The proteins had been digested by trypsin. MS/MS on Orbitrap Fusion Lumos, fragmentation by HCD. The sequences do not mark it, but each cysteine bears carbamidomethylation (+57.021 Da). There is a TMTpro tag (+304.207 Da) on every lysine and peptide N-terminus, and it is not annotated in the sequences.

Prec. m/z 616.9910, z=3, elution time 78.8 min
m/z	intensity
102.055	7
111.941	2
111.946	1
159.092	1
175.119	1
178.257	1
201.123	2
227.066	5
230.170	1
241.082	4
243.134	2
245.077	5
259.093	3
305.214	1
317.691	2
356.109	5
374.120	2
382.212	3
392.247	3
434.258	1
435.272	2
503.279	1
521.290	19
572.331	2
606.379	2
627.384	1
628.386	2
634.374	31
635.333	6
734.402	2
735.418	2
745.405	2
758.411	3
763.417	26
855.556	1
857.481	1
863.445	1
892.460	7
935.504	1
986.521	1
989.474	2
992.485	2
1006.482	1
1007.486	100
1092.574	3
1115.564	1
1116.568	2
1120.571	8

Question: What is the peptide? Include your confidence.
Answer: ESNVEEVWHFLR
Probability: 0.99

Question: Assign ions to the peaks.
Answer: E immonium at 102.055; W immonium at 159.092; y1 at 175.119; tag ion at 305.214; b1 at 434.258; y3 at 435.272; b2-18 at 503.279; b2 at 521.290; y4 at 572.331; b3 at 635.333; b4 at 734.402; y5 at 758.411; y6 at 857.481; b5 at 863.445; y7 at 986.521; b6 at 992.485; y8 at 1115.564; y8 isotope at 1116.568

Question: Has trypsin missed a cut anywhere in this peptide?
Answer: The peptide contains none.

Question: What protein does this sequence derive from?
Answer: inorganic diphosphatase (Ppa2, D3Z636), residues 317 to 328.

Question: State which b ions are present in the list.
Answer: b1, b2, b3, b4, b5 and b6.

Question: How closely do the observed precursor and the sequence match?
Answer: Calc. m/z 616.9903, error +1.1 ppm.